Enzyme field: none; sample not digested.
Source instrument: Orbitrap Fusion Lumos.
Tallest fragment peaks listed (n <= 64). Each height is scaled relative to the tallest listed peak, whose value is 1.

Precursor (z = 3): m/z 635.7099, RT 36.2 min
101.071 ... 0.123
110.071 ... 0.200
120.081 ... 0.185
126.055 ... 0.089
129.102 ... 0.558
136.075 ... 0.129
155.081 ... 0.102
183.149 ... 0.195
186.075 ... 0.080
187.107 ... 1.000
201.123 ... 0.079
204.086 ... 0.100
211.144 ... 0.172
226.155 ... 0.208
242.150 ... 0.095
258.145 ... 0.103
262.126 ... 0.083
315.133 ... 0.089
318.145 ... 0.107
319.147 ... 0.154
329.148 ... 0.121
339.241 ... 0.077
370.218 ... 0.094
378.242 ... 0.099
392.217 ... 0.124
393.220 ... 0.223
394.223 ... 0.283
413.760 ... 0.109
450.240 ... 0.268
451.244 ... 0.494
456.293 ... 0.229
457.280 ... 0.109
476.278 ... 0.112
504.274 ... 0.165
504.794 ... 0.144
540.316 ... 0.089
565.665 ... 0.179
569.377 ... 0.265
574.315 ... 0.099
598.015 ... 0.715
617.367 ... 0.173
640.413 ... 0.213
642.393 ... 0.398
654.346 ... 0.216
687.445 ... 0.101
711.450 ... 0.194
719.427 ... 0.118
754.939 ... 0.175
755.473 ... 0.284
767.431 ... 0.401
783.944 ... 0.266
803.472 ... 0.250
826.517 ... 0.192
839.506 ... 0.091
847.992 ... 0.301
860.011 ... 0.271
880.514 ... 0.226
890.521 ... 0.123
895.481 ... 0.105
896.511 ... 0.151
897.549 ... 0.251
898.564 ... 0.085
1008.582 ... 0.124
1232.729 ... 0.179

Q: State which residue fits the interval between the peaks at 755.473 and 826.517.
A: Delta = 71.044; match: alanine (A) (residue mass 71.037).

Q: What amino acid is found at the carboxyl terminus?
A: A = alanine.

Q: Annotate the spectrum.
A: 187.107 y2 +PA | 258.145 y3 +A | 457.280 y5 +KA | 642.393 y7 +GK | 755.473 y8 +L | 378.242 y8++ | 826.517 y9 +A | 413.760 y9++ | 897.549 y10 +A | 719.427 y15++ | 783.944 y16++ +E | 847.992 y17++ +K | 565.665 y17+++ | 896.511 y18++ +P | 598.015 y18+++ | 211.144 b2 +LP | 339.241 b3 +K | 654.346 b6 +EDA | 767.431 b7 +L | 880.514 b8 +L | 1008.582 b9 +Q | 504.794 b9++ | 540.316 b10++ +A | 860.011 b17++ | 183.149 a2 | 226.155 internal-PK | 242.150 internal-LQ | 101.071 imm. Q

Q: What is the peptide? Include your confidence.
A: LPKEDALLQAALGKKAAPA
Confidence: 99%